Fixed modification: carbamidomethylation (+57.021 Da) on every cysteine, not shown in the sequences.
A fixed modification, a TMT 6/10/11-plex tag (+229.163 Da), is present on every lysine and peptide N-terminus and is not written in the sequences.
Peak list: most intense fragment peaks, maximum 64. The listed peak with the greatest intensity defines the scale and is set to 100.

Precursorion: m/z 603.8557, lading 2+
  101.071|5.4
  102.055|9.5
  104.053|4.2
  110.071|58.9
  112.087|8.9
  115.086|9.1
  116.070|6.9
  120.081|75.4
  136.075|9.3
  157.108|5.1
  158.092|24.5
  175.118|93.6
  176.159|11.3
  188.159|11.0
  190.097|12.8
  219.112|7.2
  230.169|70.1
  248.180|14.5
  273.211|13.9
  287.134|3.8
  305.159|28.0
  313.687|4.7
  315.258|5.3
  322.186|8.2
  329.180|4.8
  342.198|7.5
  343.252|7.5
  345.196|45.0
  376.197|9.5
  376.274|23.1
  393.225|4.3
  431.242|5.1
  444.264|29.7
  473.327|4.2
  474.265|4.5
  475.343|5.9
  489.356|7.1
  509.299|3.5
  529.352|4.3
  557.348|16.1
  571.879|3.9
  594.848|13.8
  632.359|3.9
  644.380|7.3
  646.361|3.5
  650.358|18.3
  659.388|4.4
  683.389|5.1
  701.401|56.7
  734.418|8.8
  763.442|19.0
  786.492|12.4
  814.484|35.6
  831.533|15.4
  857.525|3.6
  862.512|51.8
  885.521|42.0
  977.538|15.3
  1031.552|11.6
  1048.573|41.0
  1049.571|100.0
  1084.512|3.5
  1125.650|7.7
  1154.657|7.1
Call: DVISGLAFR
Reliability: 99%
Molecular formula: C52[13C]4H92N13[15N]O15
Calculated monoisotopic mass: 1205.6971 Da
Precursor mass error: -0.2 ppm
Matched intensity: 60%
Bond coverage: 8 of 8
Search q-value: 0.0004
Protein's organism: Nematostella vectensis
Peak identities: immonium R-NH3 (112.09), immonium F (120.08), y1-H2O (157.11), y1-NH3 (158.09), y1 (175.12), internal AF (219.11), whole tag (230.17), y2-NH3 (305.16), y2 (322.19), internal SGLA (329.18), b1 (345.20), y3-NH3 (376.20), y3 (393.23), b2 (444.26), a3 (529.35), b3 (557.35), precursor-H2O^2+ (594.85), b4 (644.38), y6 (650.36), b5-H2O (683.39), b5 (701.40), y7 (763.44), a6 (786.49), b6 (814.48), a7 (857.53), y8 (862.51), b7 (885.52)

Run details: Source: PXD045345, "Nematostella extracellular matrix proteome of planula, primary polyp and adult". The sample is from Nematostella vectensis. Experimental condition: material: decellularized mesoglea (extracellular matrix). Proteins were subjected to digestion with trypsin. The spectra were recorded on Q Exactive.